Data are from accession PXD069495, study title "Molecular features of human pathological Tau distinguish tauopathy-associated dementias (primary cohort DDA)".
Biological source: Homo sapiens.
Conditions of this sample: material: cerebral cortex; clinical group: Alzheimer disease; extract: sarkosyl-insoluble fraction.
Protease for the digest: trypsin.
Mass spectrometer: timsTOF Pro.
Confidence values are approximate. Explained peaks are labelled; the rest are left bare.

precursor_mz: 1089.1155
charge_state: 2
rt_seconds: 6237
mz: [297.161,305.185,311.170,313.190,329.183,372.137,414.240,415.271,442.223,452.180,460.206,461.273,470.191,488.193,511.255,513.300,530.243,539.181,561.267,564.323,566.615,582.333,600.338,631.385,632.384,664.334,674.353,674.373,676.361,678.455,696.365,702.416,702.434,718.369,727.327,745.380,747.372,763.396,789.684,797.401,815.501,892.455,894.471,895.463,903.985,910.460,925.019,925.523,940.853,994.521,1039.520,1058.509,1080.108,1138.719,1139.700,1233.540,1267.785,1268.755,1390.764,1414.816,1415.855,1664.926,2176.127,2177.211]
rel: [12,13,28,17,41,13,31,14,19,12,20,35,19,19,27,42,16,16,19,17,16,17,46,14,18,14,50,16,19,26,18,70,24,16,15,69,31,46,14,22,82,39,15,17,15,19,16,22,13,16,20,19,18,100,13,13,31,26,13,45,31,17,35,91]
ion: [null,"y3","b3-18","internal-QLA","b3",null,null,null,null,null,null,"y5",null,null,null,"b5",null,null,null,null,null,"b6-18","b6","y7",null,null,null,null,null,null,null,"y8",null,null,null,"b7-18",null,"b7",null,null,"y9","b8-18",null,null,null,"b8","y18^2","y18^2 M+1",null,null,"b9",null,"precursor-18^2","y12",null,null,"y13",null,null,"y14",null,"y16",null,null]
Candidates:
#1 VTQLASYFEPLILAAVGVASK - secure
PTMs: none; Molecular formula: C102H165N23O29; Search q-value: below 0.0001; Species: Homo sapiens; Measured neutral mass: 2176.216 Da; Order not fixed by the main ion series: V1-Q3, L4-A5, P10-I12, A15-V16, G17-V18, A19-K21